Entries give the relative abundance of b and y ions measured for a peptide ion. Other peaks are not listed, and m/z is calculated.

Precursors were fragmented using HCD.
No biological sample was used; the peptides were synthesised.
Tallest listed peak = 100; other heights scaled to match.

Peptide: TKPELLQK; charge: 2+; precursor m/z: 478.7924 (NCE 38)
#1 147.113	100 y1
#2 230.150	22 b2
#3 275.171	28 y2
#4 364.221	18 y6 2+
#5 388.255	17 y3
#6 501.340	22 y4
#7 727.435	88 y6

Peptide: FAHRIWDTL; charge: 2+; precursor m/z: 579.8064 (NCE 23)
#1 132.102	100 y1
#2 233.150	14 y2
#3 463.735	39 b7 2+
#4 470.754	41 y7 2+
#5 506.272	21 y8 2+
#6 514.259	87 b8 2+
#7 625.357	10 b5
#8 803.441	16 y6
#9 811.436	17 b6
#10 926.463	24 b7
#11 940.500	13 y7
#12 1027.511	75 b8

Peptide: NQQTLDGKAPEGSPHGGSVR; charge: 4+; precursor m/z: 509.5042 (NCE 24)
#1 243.109	33 b2
#2 306.664	1 y6 2+
#3 355.191	9 y7 2+
#4 360.512	31 y11 3+
#5 371.167	6 b3
#6 384.191	9 y12 3+
#7 427.217	10 y9 2+
#8 443.225	1 b8 2+
#9 445.897	44 y14 3+
#10 472.215	3 b4
#11 475.262	8 y5
#12 478.743	6 b9 2+
#13 484.239	29 y15 3+
#14 491.739	5 y10 2+
#15 520.918	1 b15 3+
#16 521.934	22 y16 3+
#17 540.265	62 y11 2+
#18 555.617	75 y17 3+
#19 575.784	25 y12 2+
#20 585.299	1 b5
#21 598.303	100 y18 3+
#22 612.321	2 y6
#23 639.831	1 y13 2+
#24 640.989	7 y19 3+
#25 668.342	5 y14 2+
#26 700.326	6 b6
#27 709.374	4 y7
#28 725.855	5 y15 2+
#29 782.397	4 y16 2+
#30 832.921	1 y17 2+
#31 853.427	3 y9
#32 885.442	1 b8
#33 956.480	3 b9
#34 1079.523	1 y11

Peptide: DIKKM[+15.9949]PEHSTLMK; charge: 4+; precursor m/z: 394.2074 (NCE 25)
#1 147.113	29 y1
#2 229.118	9 b2
#3 246.646	3 y4 2+
#4 278.153	17 y2
#5 290.162	15 y5 2+
#6 316.675	5 b5 2+
#7 332.504	23 b8 3+
#8 361.515	6 b9 3+
#9 391.237	29 y3
#10 395.197	5 b10 3+
#11 406.539	5 y10 3+
#12 432.892	4 b11 3+
#13 449.237	100 y11 3+
#14 471.739	30 y8 2+
#15 485.308	8 b4
#16 486.932	15 y12 3+
#17 492.285	13 y4
#18 498.253	35 b8 2+
#19 541.769	5 b9 2+
#20 579.317	11 y5
#21 592.292	12 b10 2+
#22 609.305	5 y10 2+
#23 648.834	33 b11 2+

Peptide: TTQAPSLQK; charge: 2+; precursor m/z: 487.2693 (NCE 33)
#1 147.113	10 y1
#2 203.103	26 b2
#3 275.171	15 y2
#4 286.674	19 y5 2+
#5 322.192	1 y6 2+
#6 331.161	6 b3
#7 388.255	10 y3
#8 402.198	5 b4
#9 436.745	2 y8 2+
#10 475.287	13 y4
#11 572.340	100 y5
#12 586.283	1 b6
#13 643.377	61 y6
#14 771.436	24 y7
#15 872.484	3 y8

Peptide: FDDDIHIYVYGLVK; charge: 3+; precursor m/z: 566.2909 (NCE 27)
#1 147.113	29 y1
#2 246.181	6 y2
#3 263.103	15 b2
#4 546.316	11 y9 2+
#5 579.350	7 y5
#6 602.858	15 y10 2+
#7 678.419	9 y6
#8 717.885	66 y12 2+
#9 775.398	100 y13 2+
#10 841.482	29 y7
#11 954.566	12 y8
#12 1091.625	10 y9

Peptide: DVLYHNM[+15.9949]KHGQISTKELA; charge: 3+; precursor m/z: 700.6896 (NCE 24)
#1 203.139	80 y2
#2 215.103	100 b2
#3 328.187	71 b3
#4 332.182	8 y3
#5 491.250	10 b4
#6 542.293	38 y10 2+
#7 561.324	8 y5
#8 577.774	27 b9 2+
#9 628.309	30 b5
#10 648.356	15 y6
#11 670.314	29 b11 2+
#12 726.856	27 b12 2+
#13 736.880	40 y13 2+
#14 770.372	14 b13 2+
#15 805.409	77 y14 2+
#16 820.896	23 b14 2+
#17 884.944	57 b15 2+
#18 886.941	66 y15 2+
#19 943.483	35 y16 2+
#20 946.520	23 y9
#21 949.465	63 b16 2+

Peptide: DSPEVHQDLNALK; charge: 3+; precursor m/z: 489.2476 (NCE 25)
#1 147.113	5 y1
#2 203.066	16 b2
#3 260.197	1 y2
#4 331.234	1 y3
#5 401.227	2 y7 2+
#6 429.162	1 b4
#7 445.277	2 y4
#8 469.756	6 y8 2+
#9 519.291	11 y9 2+
#10 558.361	2 y5
#11 583.812	12 y10 2+
#12 603.773	1 b11 2+
#13 632.338	100 y11 2+
#14 673.388	3 y6
#15 675.854	2 y12 2+
#16 801.446	3 y7
#17 938.505	2 y8
#18 1037.574	1 y9
#19 1166.616	1 y10